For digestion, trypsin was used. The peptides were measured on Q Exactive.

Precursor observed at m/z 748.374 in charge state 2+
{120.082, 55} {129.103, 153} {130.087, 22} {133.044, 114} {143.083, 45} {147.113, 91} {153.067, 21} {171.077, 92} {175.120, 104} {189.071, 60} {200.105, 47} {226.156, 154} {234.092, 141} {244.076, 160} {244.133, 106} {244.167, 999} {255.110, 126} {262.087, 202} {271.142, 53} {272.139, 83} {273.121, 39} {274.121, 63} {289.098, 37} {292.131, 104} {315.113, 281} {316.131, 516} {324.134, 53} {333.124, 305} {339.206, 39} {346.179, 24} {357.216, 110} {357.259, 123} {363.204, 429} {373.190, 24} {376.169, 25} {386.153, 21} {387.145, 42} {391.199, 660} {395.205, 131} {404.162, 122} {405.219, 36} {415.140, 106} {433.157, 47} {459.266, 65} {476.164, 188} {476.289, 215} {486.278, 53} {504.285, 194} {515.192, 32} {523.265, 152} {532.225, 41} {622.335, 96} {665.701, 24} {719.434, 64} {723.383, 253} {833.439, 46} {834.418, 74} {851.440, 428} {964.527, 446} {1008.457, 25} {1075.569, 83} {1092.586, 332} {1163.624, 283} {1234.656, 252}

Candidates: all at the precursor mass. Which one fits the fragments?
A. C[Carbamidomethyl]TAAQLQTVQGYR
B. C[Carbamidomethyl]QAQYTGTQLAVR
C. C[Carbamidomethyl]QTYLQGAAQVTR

Option A, C[Carbamidomethyl]TAAQLQTVQGYR. b and y ions matched: 14 for A, 2 for B and 2 for C.

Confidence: high, 99%
What each peak is: 133.044 -> a1, 143.083 -> int AA, 175.120 -> y1, 200.105 -> int AQ, 234.092 -> a2, 244.076 -> b2-H2O, 244.133 -> int TAA, 262.087 -> b2, 271.142 -> int AAQ, 315.113 -> b3-H2O, 333.124 -> b3, 376.169 -> a4, 386.153 -> b4-H2O, 395.205 -> y3, 404.162 -> b4, 515.192 -> b5-NH3, 523.265 -> y4, 532.225 -> b5, 622.335 -> y5, 723.383 -> y6, 833.439 -> y7-H2O, 834.418 -> y7-NH3, 851.440 -> y7, 964.527 -> y8, 1075.569 -> y9-NH3, 1092.586 -> y9, 1163.624 -> y10, 1234.656 -> y11